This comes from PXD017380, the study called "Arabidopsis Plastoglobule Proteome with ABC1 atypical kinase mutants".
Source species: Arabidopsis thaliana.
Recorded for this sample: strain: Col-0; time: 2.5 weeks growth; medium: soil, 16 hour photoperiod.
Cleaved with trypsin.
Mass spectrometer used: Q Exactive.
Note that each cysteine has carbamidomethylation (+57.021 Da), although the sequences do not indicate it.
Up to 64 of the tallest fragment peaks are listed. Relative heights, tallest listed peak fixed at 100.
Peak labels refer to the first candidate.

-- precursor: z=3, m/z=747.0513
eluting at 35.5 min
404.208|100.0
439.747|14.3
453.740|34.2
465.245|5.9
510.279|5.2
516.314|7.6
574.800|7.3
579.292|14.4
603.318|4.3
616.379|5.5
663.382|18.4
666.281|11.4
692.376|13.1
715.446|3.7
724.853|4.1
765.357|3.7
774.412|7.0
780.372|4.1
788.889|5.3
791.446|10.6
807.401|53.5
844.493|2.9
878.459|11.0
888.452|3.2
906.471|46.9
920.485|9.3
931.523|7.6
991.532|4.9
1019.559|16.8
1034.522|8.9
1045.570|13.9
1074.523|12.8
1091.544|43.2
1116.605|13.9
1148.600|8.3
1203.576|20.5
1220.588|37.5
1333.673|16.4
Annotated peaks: 453.74 y8++; 510.28 y9++; 574.80 y10++; 888.45 y8-H2O+; 906.47 y8+; 1019.56 y9+; 1091.54 b10+; 1148.60 y10+; 1220.59 b11+; 1333.67 b12+
Top candidate: LILEVSST(+79.97)PAEITQQLMASK [0.30]; or LILEVSS(+79.97)TPAEITQQLMASK [0.05]
Same sequence; the site is what is uncertain.
Neutral mass: 2238.132 Da